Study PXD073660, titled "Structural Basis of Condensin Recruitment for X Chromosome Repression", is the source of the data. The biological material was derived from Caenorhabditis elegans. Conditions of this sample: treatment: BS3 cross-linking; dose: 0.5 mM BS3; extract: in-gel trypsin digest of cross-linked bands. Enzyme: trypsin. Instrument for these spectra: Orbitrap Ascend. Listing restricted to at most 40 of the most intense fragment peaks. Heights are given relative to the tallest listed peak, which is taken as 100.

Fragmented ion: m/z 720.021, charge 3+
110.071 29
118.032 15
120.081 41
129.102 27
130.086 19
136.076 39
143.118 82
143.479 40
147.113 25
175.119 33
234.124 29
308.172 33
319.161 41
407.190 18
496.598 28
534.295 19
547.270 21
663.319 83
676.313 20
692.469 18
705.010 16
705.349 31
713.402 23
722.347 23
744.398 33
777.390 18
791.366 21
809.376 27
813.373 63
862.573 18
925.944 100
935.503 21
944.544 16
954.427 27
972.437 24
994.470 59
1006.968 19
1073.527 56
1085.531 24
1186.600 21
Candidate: [+57.0215]-IHGDLESYIFLHELDGDK (confidence 0.45) / IH[+57.0215]GDLESYIFLHELDGDK (confidence 0.35)
The doubt is over which residue is modified.
Precursor neutral mass: 2157.041 Da
Fragment assignments (first sequence): {"110.071": "immonium H", "120.081": "immonium F", "129.102": "y1-H2O", "130.086": "y1-NH3", "136.076": "immonium Y", "143.118": "a1", "147.113": "y1", "308.172": "b2", "319.161": "y3", "407.190": "y7++", "547.270": "y5", "663.319": "y17+++", "676.313": "y6", "722.347": "b6", "791.366": "b7-H2O", "809.376": "b7", "813.373": "y7", "925.944": "y16++", "954.427": "b8-H2O", "972.437": "b8", "994.470": "y17++", "1073.527": "y9", "1085.531": "b9", "1186.600": "y10"}